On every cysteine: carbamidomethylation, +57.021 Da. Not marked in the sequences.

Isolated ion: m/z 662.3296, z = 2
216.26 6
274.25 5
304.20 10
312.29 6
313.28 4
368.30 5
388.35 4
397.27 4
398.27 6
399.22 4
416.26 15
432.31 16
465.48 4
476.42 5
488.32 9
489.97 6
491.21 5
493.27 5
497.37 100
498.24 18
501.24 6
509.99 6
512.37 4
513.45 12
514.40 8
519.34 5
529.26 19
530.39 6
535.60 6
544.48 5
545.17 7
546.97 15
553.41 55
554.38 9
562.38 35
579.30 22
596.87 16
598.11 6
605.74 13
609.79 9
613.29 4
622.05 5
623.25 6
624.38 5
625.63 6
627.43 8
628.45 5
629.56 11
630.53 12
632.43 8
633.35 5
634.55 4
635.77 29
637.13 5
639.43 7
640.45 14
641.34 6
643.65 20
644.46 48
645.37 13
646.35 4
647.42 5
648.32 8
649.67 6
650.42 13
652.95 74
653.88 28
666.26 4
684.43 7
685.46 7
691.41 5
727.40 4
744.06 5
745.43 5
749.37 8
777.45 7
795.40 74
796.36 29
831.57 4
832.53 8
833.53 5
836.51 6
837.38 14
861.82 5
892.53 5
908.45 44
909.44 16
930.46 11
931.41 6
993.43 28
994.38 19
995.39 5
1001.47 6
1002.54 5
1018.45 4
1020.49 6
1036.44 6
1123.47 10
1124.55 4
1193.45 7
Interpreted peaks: 304.20 [y2 +ER] | 432.31 [y3 +Q] | 579.30 [y4 +F] | 666.26 [y5 +S] | 795.40 [y6 +E] | 908.45 [y7 +L] | 1036.44 [y8 +Q] | 1123.47 [y9 +S] | 562.38 [y9²⁺] | 605.74 [y10²⁺ +S] | 416.26 [b4] | 529.26 [b5 +L] | 745.43 [b7 +ES] | 892.53 [b8 +F] | 1020.49 [b9 +Q] | 648.32 [y5-H2O] | 777.45 [y6-H2O] | 1018.45 [y8-H2O] | 553.41 [y9-H2O²⁺] | 596.87 [y10-H2O²⁺] | 512.37 [b5-NH3] | 640.45 [b6-H2O] | 727.40 [b7-H2O] | 652.95 [precursor-H2O²⁺] | 530.39 [b5 iso1] | 796.36 [y6 iso1] | 909.44 [y7 iso1] | 1124.55 [y9 iso1]
Suggested sequence: ISSQLESFQER (high)
Modifications: none; Formula: C56H90N16O21; Monoisotopic mass: 1322.6466 Da; Error: -1.5 ppm; Intensity explained: 42%; Cleavages seen: 9 of 10; Precursor neutral mass: 1322.645 Da

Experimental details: Species sampled: Magallana gigas. The sample: material: gill mitochondria; extract: phosphoprotein-enriched mitochondrial proteins. The sample was digested using trypsin. Expect fragment mass errors of up to 0.5 m/z.